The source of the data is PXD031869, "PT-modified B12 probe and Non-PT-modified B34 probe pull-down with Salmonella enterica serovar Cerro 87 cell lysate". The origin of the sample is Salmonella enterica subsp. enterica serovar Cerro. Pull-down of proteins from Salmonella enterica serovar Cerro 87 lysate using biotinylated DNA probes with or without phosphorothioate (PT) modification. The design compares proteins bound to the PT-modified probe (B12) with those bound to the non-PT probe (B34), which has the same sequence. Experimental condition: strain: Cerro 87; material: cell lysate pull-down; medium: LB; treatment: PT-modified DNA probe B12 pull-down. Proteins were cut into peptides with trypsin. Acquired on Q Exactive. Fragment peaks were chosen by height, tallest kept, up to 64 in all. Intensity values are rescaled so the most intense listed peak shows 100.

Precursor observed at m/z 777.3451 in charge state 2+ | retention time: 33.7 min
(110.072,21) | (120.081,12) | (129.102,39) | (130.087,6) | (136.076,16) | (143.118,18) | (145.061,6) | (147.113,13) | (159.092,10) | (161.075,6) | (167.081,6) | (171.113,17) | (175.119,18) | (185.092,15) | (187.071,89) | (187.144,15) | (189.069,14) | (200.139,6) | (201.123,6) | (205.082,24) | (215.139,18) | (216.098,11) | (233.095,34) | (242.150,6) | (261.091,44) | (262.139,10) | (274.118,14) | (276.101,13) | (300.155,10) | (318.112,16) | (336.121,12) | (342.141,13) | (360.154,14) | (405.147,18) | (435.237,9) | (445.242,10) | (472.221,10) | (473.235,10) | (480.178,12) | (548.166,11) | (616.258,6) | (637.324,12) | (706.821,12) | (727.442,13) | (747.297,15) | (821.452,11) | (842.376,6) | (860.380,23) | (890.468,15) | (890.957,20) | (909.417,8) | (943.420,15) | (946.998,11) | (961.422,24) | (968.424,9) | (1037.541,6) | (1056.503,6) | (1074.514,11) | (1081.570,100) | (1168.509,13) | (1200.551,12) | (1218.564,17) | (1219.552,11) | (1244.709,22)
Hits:
- AKADDDMITISGMEG - 99%
Monoisotopic mass: 1552.6749 Da | Matched intensity: 31% | Bonds covered: 8 of 14 | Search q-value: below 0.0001 | Protein's organism: Salmonella enterica | Order not shown by the fragments: A1-K2, A3-D6, S11-G12, E14-G15
Marked peaks: y(2)-18 (187.071); y(2) (205.082); b(9) (961.422); b(8) (860.380); int(SGME) (405.147); b(12) (1218.564); y(3)-18 (318.112); b(9)-18 (943.420); b(7) (747.297); int(SGM) (276.101); y(3) (336.121); y(5) (480.178); b(12)-18 (1200.551); b(10) (1074.514); b(10)-18 (1056.503); b(6) (616.258); b(2) (200.139); b(8)-18 (842.376)
Likely also present: SGSQLPYAITTPYR/2 at m/z 777.40, with b(2) (145.061); y(1) (175.119); y(3) (435.237); b(5) (473.235); y(7) (821.452); y(9) (1081.570)